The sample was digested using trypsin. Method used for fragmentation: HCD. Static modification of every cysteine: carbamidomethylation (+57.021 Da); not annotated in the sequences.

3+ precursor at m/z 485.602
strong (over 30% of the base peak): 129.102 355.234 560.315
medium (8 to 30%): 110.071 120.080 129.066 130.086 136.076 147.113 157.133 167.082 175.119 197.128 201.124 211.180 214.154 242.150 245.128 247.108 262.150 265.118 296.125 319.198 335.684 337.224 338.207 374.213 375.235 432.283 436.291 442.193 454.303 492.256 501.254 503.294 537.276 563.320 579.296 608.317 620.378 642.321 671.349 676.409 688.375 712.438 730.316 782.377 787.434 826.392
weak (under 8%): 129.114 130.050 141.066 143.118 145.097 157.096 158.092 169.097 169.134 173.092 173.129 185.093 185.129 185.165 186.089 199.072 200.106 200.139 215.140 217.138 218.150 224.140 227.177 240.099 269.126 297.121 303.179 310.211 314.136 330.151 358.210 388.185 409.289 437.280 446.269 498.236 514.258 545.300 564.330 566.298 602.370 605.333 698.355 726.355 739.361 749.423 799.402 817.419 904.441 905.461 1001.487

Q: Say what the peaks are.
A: 175.119: y1, 262.150: y2, 375.235: y3, 446.269: y4, 503.294: y5, 560.315: y6, 688.375: y7, 817.419: y8, 904.441: y9, 1001.487: y10, 501.254: y10(2+), 242.150: b2, 355.234: b3, 454.303: b4, 158.092: y1-17, 245.128: y2-17, 358.210: y3-17, 671.349: y7-17, 335.684: y7-18(2+), 799.402: y8-18, 492.256: y10-18(2+), 224.140: b2-18, 337.224: b3-18, 338.207: b3-17, 436.291: b4-18, 437.280: b4-17, 620.378: b6-18, 749.423: b7-18, 214.154: a2, 157.096: internal PS-28, 157.133: internal AL-28, 167.082: internal PS-18, 169.134: internal VP-28, 173.129: internal LS-28, 185.093: internal PS, 185.129: internal AL, 186.089: internal QG, 197.128: internal VP, 201.124: internal LS, 227.177: internal LI, 296.125: internal PSE-18, 310.211: internal IVP, 314.136: internal PSE, 442.193: internal PSEQ, 129.114: Imm-R

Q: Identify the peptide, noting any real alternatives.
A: QLIVPSEQGGALSR (very high, 99%)
Probable second peptide in the scan: AGAGSATLSMAYAGAR, charge 3, m/z 485.57; its peaks: 129.066: b2, 303.179: y3, 374.213: y4, 537.276: y5, 608.317: y6, 826.392: y8